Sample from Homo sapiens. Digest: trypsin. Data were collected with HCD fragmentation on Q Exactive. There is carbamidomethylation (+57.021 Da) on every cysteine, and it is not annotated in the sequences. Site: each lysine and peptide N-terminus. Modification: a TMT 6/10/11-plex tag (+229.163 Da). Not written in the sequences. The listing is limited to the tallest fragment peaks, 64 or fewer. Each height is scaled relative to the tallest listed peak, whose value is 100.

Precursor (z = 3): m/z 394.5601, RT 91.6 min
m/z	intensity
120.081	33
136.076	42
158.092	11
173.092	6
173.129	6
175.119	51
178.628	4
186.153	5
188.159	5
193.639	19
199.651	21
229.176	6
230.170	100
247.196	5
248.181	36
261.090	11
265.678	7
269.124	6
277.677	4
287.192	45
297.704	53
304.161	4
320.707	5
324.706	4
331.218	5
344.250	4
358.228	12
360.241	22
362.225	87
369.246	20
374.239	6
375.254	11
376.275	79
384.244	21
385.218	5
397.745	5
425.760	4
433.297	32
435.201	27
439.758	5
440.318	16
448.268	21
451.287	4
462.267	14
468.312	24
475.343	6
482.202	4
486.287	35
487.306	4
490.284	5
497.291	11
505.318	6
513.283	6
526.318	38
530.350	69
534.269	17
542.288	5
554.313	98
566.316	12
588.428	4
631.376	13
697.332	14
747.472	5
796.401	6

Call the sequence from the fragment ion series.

The precursor m/z of 394.5601 at charge 3+ translates to a neutral mass of 1180.658 Da.

y ladder, starting at 19.018 for water plus a proton, read from the C-terminus:
y1 175.119: +156.101 = R
y2 304.161: +129.042 = E
y3 435.201: +131.040 = M
y4 534.269: +99.068 = V
y5 697.332: +163.063 = Y
y6 796.401: +99.069 = V
Intact peptide (MH+) less the final y ion: 385.26 = R with the terminal +229.16

The match is RVYVMER (calculated mass 1180.659 Da).

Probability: 99%
Matched peaks:
- y(1), 175.12
- y(2), 304.16
- y(3), 435.20
- y(4), 534.27
- y(5), 697.33
- y(6), 796.40
- b(1)++, 193.64
- b(3)++, 324.71
- b(4), 747.47
- b(4)++, 374.24
- b(5)++, 439.76
- y(1)-NH3, 158.09
- b(2)-NH3, 468.31
- b(3)-NH3, 631.38
- imm. Y, 136.08
- intact tag, 230.17